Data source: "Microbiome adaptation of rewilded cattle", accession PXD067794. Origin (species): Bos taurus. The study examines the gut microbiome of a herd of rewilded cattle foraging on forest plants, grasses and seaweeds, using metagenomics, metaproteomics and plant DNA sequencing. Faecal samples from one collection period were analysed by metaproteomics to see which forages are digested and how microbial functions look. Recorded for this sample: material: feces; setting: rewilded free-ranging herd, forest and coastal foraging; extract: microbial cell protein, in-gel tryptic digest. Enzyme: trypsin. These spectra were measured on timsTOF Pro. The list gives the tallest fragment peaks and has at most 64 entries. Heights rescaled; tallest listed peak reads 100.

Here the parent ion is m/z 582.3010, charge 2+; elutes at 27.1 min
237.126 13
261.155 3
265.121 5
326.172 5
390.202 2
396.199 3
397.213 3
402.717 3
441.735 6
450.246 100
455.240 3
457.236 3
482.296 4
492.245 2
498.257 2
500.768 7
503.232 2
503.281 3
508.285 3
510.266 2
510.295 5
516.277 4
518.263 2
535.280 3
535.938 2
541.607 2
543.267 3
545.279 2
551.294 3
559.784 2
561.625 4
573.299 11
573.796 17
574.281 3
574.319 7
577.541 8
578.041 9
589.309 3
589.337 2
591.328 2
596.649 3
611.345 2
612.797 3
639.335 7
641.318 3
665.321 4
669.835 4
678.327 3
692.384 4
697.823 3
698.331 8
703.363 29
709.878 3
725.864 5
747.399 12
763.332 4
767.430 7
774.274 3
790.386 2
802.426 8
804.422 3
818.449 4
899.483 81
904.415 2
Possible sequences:
1. YTPVEAIEKN, 0.99
Precursor mass error: +0.4 ppm
Backbone bonds with an ion: 9 of 9
Protein: Complement component C9 (C9, Q3MHN2)
Neutral mass: 1162.587 Da
Fragment matches:
y2 261.155
y3 390.202
y4 503.281
y5 574.319
y6 703.363
y7 802.426
y8 899.483
y8++ 450.246
y9++ 500.768
b2 265.121
b9++ 516.277
y8-NH3++ 441.735
a2 237.126
precursor-H2O++ 573.299
precursor-NH3++ 573.796
int(PVE) 326.172
int(PVEAI) 510.295
int(PVEAIE) 639.335